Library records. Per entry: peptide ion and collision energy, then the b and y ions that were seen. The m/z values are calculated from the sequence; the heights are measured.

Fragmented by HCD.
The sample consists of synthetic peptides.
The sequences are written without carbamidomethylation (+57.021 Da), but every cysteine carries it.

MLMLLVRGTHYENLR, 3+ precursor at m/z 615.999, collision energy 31
175.119 Th, 4 <y1>
245.132 Th, 26 <b2>
288.203 Th, 1 <y2>
376.172 Th, 6 <b3>
402.246 Th, 3 <y3>
416.209 Th, 2 <y6^2>
489.256 Th, 1 <b4>
531.289 Th, 3 <y4>
573.294 Th, 3 <y9^2>
576.823 Th, 1 <b10^2>
622.828 Th, 11 <y10^2>
658.354 Th, 1 <b11^2>
679.370 Th, 26 <y11^2>
694.352 Th, 6 <y5>
735.912 Th, 43 <y12^2>
801.433 Th, 100 <y13^2>
831.411 Th, 2 <y6>
836.439 Th, 1 <b14^2>
857.975 Th, 27 <y14^2>
989.480 Th, 2 <y8>
1015.579 Th, 1 <b9>

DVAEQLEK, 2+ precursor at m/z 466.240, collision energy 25
147.113 Th, 3 <y1>
215.103 Th, 28 <b2>
276.155 Th, 2 <y2>
286.140 Th, 4 <b3>
359.193 Th, 3 <y6^2>
389.239 Th, 3 <y3>
408.727 Th, 1 <y7^2>
415.182 Th, 1 <b4>
517.298 Th, 6 <y4>
543.241 Th, 1 <b5>
646.341 Th, 15 <y5>
656.325 Th, 1 <b6>
717.378 Th, 100 <y6>
785.368 Th, 1 <b7>
816.446 Th, 1 <y7>

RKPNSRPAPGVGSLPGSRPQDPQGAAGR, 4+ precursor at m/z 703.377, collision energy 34
152.092 Th, 1 <y3^2>
175.119 Th, 4 <y1>
285.203 Th, 1 <b2>
370.220 Th, 10 <b6^2>
431.236 Th, 2 <y5>
454.265 Th, 2 <b8^2>
496.299 Th, 1 <b4>
498.746 Th, 3 <y10^2>
531.302 Th, 1 <b10^2>
605.675 Th, 11 <b18^3>
609.347 Th, 1 <b12^2>
635.329 Th, 3 <y20^3>
652.863 Th, 3 <b13^2>
656.347 Th, 63 <y7>
697.350 Th, 10 <y14^2>
709.405 Th, 9 <b14^2>
719.054 Th, 100 <b21^3>
753.892 Th, 2 <y15^2>
771.374 Th, 1 <y8>
786.442 Th, 1 <b16^2>
794.091 Th, 2 <b23^3>
797.408 Th, 2 <y16^2>
813.098 Th, 2 <b24^3>
825.919 Th, 4 <y17^2>
829.958 Th, 2 <b17^2>
836.777 Th, 3 <b25^3>
842.769 Th, 10 <y26^3>
860.456 Th, 2 <b26^3>
879.464 Th, 4 <b27^3>
885.467 Th, 9 <y27^3>
903.964 Th, 1 <y19^2>
952.490 Th, 6 <y20^2>
996.486 Th, 7 <y10>
1036.535 Th, 4 <y22^2>